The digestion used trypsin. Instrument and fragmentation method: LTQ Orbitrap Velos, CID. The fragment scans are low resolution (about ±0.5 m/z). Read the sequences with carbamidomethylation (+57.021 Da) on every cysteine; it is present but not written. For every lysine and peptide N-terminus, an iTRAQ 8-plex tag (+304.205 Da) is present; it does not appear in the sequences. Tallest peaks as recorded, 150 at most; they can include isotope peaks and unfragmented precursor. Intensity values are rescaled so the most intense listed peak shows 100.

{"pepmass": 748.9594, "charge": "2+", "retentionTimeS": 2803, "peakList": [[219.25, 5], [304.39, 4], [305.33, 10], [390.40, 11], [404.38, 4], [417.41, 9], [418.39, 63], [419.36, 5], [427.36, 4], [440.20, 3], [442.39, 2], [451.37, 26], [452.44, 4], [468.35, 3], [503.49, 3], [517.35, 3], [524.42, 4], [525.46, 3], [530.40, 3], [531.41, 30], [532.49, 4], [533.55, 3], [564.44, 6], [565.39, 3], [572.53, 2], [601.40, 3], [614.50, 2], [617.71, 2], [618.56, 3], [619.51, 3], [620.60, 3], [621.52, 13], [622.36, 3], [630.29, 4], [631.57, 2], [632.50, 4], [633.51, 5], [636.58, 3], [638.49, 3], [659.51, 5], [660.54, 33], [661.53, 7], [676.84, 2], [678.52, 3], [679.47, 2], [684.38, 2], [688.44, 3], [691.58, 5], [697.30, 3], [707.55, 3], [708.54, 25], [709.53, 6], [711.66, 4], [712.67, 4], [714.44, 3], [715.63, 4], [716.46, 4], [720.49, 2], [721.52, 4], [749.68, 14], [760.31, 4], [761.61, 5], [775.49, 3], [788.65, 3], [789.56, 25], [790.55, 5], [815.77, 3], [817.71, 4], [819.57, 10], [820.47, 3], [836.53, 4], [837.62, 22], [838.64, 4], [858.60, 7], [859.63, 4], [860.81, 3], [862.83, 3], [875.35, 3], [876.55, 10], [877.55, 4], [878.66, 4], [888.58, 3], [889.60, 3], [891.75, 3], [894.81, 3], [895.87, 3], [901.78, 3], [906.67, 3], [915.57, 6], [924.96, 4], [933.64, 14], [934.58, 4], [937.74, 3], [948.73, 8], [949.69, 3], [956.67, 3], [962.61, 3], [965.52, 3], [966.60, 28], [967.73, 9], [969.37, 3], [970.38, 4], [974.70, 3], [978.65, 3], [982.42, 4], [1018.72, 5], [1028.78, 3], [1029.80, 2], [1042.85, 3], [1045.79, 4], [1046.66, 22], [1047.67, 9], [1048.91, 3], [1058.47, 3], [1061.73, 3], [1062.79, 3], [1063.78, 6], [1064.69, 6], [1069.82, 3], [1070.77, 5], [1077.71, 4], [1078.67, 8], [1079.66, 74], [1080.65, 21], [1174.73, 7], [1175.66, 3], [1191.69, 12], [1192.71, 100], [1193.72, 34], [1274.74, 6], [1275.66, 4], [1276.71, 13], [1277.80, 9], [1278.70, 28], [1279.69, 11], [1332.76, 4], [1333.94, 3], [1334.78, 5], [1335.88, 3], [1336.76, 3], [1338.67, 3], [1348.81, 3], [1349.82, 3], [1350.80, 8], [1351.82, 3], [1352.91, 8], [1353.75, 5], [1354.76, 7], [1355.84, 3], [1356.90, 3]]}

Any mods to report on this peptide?
None to report.

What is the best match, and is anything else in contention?
* ILEESGLK - high, 99%

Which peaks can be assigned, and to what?
a1 at 390.40, b1 at 418.39, y1 at 451.37, y1 isotope at 452.44, a2 at 503.49, b2 at 531.41, b2 isotope at 532.49, y2 at 564.44, y2 isotope at 565.39, y3 at 621.52, y3 isotope at 622.36, a3 at 632.50, b3 at 660.54, b3 isotope at 661.53, y4 at 708.54, y4 isotope at 709.53, b4 at 789.56, b4 isotope at 790.55, y5-H2O at 819.57, y5 at 837.62, y5 isotope at 838.64, b5-H2O at 858.60, b5-H2O isotope at 859.63, b5 at 876.55, b5 isotope at 877.55, b6-H2O at 915.57, b6 at 933.64, b6 isotope at 934.58, y6 at 966.60, y6 isotope at 967.73, b7 at 1046.66, b7 isotope at 1047.67, y7-H2O at 1061.73, y7 at 1079.66, y7 isotope at 1080.65

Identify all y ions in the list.
y1, y2, y3, y4, y5, y6 and y7.

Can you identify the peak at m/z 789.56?
m/z: 789.56 | Ion: b4 | Description: the first 4 residues (ILEE), charge 1+